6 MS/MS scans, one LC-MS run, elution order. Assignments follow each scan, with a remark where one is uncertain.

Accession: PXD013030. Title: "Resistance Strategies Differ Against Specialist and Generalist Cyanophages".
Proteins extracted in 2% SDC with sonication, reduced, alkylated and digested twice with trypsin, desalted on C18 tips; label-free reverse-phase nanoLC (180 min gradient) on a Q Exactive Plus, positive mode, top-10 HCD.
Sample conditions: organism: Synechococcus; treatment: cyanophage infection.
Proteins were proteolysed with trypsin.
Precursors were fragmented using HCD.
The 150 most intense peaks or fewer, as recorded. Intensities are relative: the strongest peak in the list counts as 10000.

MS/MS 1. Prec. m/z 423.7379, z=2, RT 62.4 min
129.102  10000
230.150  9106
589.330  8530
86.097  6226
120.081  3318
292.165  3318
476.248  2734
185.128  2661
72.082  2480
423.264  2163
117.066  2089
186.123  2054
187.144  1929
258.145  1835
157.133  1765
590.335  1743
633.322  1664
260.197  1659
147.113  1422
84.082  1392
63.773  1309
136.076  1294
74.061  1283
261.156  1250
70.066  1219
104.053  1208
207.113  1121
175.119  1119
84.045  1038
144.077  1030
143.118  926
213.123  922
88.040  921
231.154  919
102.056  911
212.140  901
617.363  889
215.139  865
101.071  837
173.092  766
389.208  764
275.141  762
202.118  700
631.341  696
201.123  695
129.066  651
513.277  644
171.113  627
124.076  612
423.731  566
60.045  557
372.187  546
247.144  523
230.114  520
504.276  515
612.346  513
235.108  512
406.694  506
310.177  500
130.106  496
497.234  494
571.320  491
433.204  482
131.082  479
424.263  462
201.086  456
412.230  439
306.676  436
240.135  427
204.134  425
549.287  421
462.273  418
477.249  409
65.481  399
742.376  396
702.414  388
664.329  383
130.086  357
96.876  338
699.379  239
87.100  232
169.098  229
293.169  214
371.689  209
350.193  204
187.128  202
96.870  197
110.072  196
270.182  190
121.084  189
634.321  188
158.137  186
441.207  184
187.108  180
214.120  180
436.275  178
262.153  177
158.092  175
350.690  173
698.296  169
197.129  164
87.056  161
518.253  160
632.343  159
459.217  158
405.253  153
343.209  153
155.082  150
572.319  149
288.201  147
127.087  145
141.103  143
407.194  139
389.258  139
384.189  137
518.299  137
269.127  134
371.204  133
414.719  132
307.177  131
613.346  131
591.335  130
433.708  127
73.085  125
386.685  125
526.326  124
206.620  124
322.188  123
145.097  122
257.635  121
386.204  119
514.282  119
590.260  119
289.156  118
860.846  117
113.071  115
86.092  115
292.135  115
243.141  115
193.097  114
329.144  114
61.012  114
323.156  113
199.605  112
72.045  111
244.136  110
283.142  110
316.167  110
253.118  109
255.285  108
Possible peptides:
- TLIEGAGGK isolated at M+1	leaning
Annotation:
  147.113 y1
  204.134 y2
  261.156 y3
  389.208 y5
  518.253 y6
  631.341 y7
  215.139 b2
  129.102 y1-H2O
  130.086 y1-NH3
  186.123 y2-H2O
  187.108 y2-NH3
  372.187 y5-NH3
  197.129 b2-H2O
  74.061 a1
  187.144 a2
  84.045 immonium E-H2O
  84.082 immonium K-NH3
  86.097 immonium L/I
  102.056 immonium E
  87.100 immonium L/I isotope
  130.106 y1-H2O isotope
  187.128 y2-H2O isotope
  632.343 y7 isotope

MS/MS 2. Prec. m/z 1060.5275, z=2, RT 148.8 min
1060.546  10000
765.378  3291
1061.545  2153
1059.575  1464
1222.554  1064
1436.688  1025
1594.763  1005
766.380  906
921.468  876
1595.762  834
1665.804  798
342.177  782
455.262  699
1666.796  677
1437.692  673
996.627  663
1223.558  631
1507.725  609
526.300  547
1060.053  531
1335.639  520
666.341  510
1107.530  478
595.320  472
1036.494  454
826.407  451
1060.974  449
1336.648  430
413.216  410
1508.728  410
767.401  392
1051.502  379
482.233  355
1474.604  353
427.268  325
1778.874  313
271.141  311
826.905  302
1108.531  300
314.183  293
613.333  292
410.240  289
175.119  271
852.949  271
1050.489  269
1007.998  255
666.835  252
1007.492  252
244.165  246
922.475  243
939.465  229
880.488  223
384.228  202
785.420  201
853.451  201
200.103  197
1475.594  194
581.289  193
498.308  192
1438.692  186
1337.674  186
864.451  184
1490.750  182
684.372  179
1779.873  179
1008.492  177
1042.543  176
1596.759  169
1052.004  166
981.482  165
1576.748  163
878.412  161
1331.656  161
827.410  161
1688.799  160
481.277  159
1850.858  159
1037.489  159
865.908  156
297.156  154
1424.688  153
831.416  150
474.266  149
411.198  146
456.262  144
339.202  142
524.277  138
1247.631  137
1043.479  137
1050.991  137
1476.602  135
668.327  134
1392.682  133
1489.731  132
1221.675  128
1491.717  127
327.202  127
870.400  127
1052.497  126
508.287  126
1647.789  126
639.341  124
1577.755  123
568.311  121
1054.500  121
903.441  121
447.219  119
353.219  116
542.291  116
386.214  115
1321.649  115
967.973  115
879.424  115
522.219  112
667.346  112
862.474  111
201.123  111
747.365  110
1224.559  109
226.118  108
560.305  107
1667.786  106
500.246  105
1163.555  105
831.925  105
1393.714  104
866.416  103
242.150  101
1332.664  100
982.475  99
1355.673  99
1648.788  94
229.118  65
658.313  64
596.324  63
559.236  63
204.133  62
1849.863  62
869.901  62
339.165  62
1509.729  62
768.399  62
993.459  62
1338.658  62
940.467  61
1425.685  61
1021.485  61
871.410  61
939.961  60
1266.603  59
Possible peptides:
- GAAAALASATIDADGVPSGYTP(ox)K	tentative
Annotation:
  524.277 y4
  581.289 y5
  668.327 y6
  765.378 y7
  864.451 y8
  921.468 y9
  1036.494 y10
  1107.530 y11
  1222.554 y12
  1335.639 y13
  1436.688 y14
  1507.725 y15
  1594.763 y16
  1665.804 y17
  1778.874 y18
  200.103 b3
  271.141 b4
  342.177 b5
  455.262 b6
  526.300 b7
  613.333 b8
  684.372 b9
  785.420 b10
  1355.673 b16
  242.150 y2-H2O
  747.365 y7-H2O
  1489.731 y15-H2O
  1576.748 y16-H2O
  1647.789 y17-H2O
  508.287 b7-H2O
  595.320 b8-H2O
  767.401 b10-H2O
  880.488 b11-H2O
  1337.674 b16-H2O
  314.183 a5
  427.268 a6
  498.308 a7
  201.123 int. ID-CO
  229.118 int. ID
  327.202 int. AAAL
  456.262 b6 isotope
  596.324 b8-H2O isotope
  766.380 y7 isotope
  768.399 b10-H2O isotope
  922.475 y9 isotope
  1037.489 y10 isotope
  1108.531 y11 isotope
  1223.558 y12 isotope
  1224.559 y12 2nd isotope
  1336.648 y13 isotope
  1437.692 y14 isotope
  1438.692 y14 2nd isotope
  1508.728 y15 isotope
  1509.729 y15 2nd isotope
  1577.755 y16-H2O isotope
  1595.762 y16 isotope
  1596.759 y16 2nd isotope
  1648.788 y17-H2O isotope
  1666.796 y17 isotope
  1667.786 y17 2nd isotope
  1779.873 y18 isotope

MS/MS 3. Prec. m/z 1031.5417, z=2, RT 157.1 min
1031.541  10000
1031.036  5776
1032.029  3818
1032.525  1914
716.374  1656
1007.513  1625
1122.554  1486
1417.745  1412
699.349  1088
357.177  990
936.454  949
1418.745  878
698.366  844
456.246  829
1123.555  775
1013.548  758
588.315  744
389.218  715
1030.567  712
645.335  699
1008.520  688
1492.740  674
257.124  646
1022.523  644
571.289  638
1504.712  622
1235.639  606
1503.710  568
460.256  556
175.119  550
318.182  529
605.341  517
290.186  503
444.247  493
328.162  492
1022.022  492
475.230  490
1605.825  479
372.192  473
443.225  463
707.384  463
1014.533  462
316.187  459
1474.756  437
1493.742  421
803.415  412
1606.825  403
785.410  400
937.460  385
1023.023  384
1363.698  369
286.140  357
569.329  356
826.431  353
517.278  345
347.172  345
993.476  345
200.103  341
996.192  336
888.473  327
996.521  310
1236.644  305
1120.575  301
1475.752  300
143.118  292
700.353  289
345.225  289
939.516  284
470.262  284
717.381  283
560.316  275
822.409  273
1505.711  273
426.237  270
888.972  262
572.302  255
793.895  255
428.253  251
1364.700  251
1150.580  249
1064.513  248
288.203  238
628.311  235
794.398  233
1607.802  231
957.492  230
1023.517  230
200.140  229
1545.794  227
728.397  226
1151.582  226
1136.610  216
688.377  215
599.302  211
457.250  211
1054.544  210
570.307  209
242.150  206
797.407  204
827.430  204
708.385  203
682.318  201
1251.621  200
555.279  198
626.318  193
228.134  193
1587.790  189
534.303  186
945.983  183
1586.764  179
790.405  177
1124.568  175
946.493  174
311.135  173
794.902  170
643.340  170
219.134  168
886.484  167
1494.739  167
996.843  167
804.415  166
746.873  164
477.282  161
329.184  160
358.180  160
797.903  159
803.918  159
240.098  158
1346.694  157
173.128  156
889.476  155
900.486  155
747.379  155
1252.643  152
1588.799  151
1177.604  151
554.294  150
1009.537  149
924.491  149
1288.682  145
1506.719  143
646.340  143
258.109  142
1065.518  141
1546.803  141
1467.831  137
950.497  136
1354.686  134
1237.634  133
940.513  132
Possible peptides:
- VADAVIEQLN(deam)GKDFGGSALR isolated at M+1	fairly confident
Elemental formula: C89H145N25O31 | Backbone bonds with an ion: 14 of 19 | Residues the ladder does not order: V1-A2, G11-K12, G15-A18
Annotation:
  175.119 y1
  288.203 y2
  560.316 y6
  707.384 y7
  822.409 y8
  1122.554 y11
  1235.639 y12
  1363.698 y13
  1492.740 y14
  746.873 y14++
  1605.825 y15
  803.415 y15++
  888.473 y17++
  945.983 y18++
  286.140 b3
  357.177 b4
  456.246 b5
  569.329 b6
  698.366 b7
  826.431 b8
  939.516 b9
  1054.544 b10
  1354.686 b13
  143.118 a2
  329.184 a4
  428.253 a5
  1022.022 prec-H2O++
  1031.036 prec++
  258.109 int. ADA
  470.262 int. VIEQ
  358.180 b4 isotope
  457.250 b5 isotope
  708.385 y7 isotope
  747.379 y14++ isotope
  803.918 y15++ isotope
  804.415 y15++ 2nd isotope
  827.430 b8 isotope
  888.972 y17++ isotope
  889.476 y17++ 2nd isotope
  940.513 b9 isotope
  946.493 y18++ isotope
  1022.523 prec-H2O++ isotope
  1023.023 prec-H2O++ 2nd isotope
  1023.517 prec-H2O++ 3rd isotope
  1031.541 prec++ isotope
  1123.555 y11 isotope
  1124.568 y11 2nd isotope
  1236.644 y12 isotope
  1364.700 y13 isotope
  1493.742 y14 isotope
  1494.739 y14 2nd isotope
  1606.825 y15 isotope

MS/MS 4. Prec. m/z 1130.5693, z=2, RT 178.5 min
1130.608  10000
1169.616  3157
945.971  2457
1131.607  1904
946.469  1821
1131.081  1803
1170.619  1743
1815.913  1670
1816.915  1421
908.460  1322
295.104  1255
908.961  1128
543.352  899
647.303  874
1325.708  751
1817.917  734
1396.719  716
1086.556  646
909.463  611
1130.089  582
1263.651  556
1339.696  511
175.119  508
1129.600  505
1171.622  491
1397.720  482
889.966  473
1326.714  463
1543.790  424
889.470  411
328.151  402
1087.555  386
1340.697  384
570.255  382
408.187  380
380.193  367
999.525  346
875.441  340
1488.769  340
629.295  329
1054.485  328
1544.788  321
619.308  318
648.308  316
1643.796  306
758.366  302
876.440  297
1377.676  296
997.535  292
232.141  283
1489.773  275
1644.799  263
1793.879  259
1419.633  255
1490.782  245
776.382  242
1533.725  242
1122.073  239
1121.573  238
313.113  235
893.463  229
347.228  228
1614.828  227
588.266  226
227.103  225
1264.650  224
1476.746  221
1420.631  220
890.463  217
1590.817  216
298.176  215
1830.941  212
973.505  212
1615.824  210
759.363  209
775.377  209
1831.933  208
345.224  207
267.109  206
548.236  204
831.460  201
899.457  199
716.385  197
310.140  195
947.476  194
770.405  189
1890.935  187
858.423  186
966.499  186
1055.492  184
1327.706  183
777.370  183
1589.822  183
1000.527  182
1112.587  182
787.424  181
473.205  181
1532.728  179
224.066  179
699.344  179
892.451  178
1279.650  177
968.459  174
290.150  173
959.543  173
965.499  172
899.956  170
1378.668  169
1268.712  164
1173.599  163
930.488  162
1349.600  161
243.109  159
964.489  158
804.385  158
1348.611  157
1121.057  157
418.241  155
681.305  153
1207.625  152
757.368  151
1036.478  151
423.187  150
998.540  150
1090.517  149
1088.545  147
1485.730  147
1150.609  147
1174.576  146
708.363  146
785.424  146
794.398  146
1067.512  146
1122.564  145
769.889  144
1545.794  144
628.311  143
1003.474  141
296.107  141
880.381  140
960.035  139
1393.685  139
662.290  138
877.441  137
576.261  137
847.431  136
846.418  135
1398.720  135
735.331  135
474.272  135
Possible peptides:
- FAALN(deam)QAFGPGVSPENLQSVGR	leaning
- FAALNQ(deam)AFGPGVSPENLQSVGR	doubtful
The site of the modification is ambiguous.
Annotation for the first candidate:
  175.119 y1
  232.141 y2
  418.241 y4
  999.525 y9
  1086.556 y10
  1339.696 y13
  1396.719 y14
  1543.790 y15
  1614.828 y16
  290.150 b3
  628.311 b6-H2O
  629.295 b6-NH3
  699.344 b7-H2O
  846.418 b8-H2O
  1121.573 prec-H2O++
  1000.527 y9 isotope
  1087.555 y10 isotope
  1122.073 prec-H2O++ isotope
  1340.697 y13 isotope
  1397.720 y14 isotope
  1398.720 y14 2nd isotope
  1544.788 y15 isotope
  1545.794 y15 2nd isotope
  1615.824 y16 isotope

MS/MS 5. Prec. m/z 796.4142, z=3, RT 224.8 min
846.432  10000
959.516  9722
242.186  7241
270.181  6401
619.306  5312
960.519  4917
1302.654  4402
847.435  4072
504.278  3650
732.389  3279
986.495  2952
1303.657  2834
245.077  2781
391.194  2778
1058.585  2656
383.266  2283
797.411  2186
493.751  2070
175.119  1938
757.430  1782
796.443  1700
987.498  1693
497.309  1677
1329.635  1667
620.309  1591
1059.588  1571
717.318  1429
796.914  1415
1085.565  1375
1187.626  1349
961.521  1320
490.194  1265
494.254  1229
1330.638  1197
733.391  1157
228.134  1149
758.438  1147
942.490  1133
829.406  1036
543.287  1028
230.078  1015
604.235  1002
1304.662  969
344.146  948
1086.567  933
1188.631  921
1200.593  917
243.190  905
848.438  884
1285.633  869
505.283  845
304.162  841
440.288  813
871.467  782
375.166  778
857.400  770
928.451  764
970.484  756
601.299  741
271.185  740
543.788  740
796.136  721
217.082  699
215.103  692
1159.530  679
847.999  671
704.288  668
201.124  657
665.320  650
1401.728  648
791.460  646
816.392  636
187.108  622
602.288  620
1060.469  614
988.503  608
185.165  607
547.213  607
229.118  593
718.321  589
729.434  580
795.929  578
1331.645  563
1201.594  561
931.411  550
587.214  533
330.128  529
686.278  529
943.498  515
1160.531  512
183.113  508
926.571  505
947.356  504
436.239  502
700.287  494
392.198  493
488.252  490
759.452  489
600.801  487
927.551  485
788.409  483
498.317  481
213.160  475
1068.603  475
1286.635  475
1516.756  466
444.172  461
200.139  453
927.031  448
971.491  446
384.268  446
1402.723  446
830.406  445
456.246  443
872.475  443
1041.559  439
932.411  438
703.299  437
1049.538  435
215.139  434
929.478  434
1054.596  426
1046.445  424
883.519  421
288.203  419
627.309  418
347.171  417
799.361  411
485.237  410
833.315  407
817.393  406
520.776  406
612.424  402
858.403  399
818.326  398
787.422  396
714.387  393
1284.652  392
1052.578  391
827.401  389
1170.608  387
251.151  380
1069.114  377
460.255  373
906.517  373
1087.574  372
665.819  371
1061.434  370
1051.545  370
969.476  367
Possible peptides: no peptide assigned

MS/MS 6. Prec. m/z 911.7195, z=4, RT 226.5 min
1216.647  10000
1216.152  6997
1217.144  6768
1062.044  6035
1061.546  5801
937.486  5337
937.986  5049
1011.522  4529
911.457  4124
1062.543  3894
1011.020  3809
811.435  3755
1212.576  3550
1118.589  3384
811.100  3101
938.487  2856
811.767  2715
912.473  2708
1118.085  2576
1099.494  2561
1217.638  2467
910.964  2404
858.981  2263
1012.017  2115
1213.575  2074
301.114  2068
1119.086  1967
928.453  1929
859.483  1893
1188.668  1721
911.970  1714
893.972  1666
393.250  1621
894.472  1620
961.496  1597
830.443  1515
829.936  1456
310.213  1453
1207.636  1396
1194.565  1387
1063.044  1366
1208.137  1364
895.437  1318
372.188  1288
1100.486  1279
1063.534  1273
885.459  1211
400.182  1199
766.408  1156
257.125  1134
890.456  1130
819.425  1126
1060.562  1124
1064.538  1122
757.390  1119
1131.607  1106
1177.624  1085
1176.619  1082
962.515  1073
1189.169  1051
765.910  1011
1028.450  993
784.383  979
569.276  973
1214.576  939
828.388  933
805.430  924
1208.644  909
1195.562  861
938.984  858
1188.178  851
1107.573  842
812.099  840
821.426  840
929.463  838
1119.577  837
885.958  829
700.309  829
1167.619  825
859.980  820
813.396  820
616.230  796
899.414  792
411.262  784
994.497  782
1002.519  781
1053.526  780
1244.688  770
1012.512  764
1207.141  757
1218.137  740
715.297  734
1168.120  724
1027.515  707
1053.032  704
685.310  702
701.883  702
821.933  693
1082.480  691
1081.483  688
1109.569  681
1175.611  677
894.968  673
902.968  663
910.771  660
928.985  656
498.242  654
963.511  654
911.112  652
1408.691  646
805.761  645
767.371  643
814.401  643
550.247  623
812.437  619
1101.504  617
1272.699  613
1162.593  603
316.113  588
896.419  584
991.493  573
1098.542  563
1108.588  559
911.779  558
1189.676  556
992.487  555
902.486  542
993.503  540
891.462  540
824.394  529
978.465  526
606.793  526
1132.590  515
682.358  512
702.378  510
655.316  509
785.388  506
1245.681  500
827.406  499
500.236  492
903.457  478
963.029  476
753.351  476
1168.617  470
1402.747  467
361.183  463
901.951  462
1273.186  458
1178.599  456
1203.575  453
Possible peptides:
- DQGVN(deam)GLVDEALPVLTFSQQQSALAVAAHLAHADR isolated at M+1	fairly confident
Elemental formula: C158H252N46O53 | Backbone bonds with an ion: 28 of 34 | Residues the ladder does not order: Q2-G3, N5-L7, S22-A23, A33-R35
Annotation:
  361.183 y3
  498.242 y4
  569.276 y5
  682.358 y6
  819.425 y7
  890.456 y8
  961.496 y9
  1060.562 y10
  1131.607 y11
  1244.688 y12
  1402.747 y14
  701.883 y14++
  765.910 y15++
  829.936 y16++
  893.972 y17++
  937.486 y18++
  1011.020 y19++
  1061.546 y20++
  1118.085 y21++
  1167.619 y22++
  1216.152 y23++
  811.100 y23+++
  1272.699 y24++
  1176.619 y34+++
  301.114 b3
  400.182 b4
  685.310 b7
  784.383 b8
  899.414 b9
  1028.450 b10
  1099.494 b11
  1212.576 b12
  1408.691 b14
  757.390 y15-NH3++
  821.426 y16-NH3++
  885.459 y17-NH3++
  928.985 y18-NH3++
  1002.519 y19-NH3++
  1053.032 y20-NH3++
  1109.569 y21-NH3++
  1207.141 y23-H2O++
  1207.636 y23-NH3++
  767.371 b8-NH3
  1081.483 b11-H2O
  1082.480 b11-NH3
  1194.565 b12-H2O
  372.188 a4
  257.125 int. QQ
  310.213 int. LPV
  316.113 int. DEA
  411.262 int. PVLT
  702.378 y14++ isotope
  766.408 y15++ isotope
  785.388 b8 isotope
  811.435 y23+++ isotope
  811.767 y23+++ 2nd isotope
  812.099 y23+++ 3rd isotope
  821.933 y16-NH3++ isotope
  830.443 y16++ isotope
  885.958 y17-NH3++ isotope
  891.462 y8 isotope
  894.472 y17++ isotope
  894.968 y17++ 2nd isotope
  937.986 y18++ isotope
  938.487 y18++ 2nd isotope
  938.984 y18++ 3rd isotope
  1011.522 y19++ isotope
  1012.017 y19++ 2nd isotope
  1012.512 y19++ 3rd isotope
  1053.526 y20-NH3++ isotope
  1062.044 y20++ isotope
  1062.543 y20++ 2nd isotope
  1063.044 y20++ 3rd isotope
  1118.589 y21++ isotope
  1119.086 y21++ 2nd isotope
  1168.120 y22++ isotope
  1168.617 y22++ 2nd isotope
  1195.562 b12-H2O isotope
  1208.137 y23-NH3++ isotope
  1208.644 y23-NH3++ 2nd isotope
  1213.575 b12 isotope
  1214.576 b12 2nd isotope
  1216.647 y23++ isotope
  1217.144 y23++ 2nd isotope
  1217.638 y23++ 3rd isotope
  1245.681 y12 isotope